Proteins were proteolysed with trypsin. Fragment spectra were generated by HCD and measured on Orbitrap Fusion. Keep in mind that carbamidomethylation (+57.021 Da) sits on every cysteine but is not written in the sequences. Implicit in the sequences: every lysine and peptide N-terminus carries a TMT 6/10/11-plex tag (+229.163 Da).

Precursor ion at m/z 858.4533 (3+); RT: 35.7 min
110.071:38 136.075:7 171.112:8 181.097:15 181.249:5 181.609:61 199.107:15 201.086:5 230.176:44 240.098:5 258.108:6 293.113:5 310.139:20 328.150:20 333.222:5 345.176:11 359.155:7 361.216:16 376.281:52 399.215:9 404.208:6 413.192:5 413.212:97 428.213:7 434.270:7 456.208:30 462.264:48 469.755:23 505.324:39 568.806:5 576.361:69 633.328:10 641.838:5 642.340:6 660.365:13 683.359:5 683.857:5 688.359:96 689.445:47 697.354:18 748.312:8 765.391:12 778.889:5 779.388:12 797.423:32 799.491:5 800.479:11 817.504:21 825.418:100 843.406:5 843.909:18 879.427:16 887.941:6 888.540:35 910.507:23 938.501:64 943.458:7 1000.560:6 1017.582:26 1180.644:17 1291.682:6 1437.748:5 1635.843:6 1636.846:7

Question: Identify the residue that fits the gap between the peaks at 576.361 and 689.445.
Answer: The distance between the peaks is 113.084, which fits the residue mass of leucine or isoleucine (L/I), 113.084.

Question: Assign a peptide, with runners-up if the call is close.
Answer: MTPEHLPTEQYEAQLAEK
Probability correct: 99%

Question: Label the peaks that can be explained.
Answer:
376.281	y1 +K
505.324	y2 +E
576.361	y3 +A
689.445	y4 +L
817.504	y5 +Q
888.540	y6 +A
1017.582	y7 +E
1180.644	y8 +Y
1437.748	y10 +EQ
1635.843	y12 +PT
361.216	b1 +M
462.264	b2 +T
688.359	b4 +PE
825.418	b5 +H
413.212	b5++
938.501	b6 +L
469.755	b6++
568.806	b8++ +PT
633.328	b9++ +E
697.354	b10++ +Q
778.889	b11++ +Y
843.406	b12++ +E
799.491	y5-H2O
800.479	y5-NH3
1000.560	y7-NH3
1291.682	y9-NH3
404.208	b5-H2O++
333.222	a1
434.270	a2
660.365	a4
797.423	a5
910.507	a6
171.112	internal-TP-CO
181.097	internal-TP-H2O
199.107	internal-TP
201.086	internal-EA
240.098	internal-EQ-H2O
258.108	internal-EQ
293.113	internal-YE
310.139	internal-TPE-H2O
328.150	internal-TPE
110.071	H immonium
136.075	Y immonium
1636.846	y12 13C

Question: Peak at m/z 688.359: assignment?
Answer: mz=688.359; ion=b4; description=the first 4 residues (MTPE), charge 1+